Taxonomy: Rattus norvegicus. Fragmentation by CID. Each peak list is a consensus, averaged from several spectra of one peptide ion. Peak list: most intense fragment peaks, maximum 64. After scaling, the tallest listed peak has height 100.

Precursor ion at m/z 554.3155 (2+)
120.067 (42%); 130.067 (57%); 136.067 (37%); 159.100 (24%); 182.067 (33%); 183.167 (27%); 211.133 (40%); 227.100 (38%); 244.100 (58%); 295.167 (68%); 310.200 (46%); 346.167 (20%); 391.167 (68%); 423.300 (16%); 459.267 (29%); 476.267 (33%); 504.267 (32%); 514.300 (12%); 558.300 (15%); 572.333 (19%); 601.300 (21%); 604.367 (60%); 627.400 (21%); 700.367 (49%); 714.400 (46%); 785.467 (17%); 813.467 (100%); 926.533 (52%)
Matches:
1. WGFIPLVIY (confidence 0.99)
Mods: none
Monoisotopic mass: 1106.6165 Da
Intensity explained: 53%
Bonds covered: 7 of 8
Order not shown by the fragments: W1-G2
Interpreted peaks:
244.10 b2
295.17 y2
391.17 b3
423.30 int. IPLV
476.27 a4
504.27 b4
601.30 b5
604.37 y5
714.40 b6
785.47 a7
813.47 b7
926.53 b8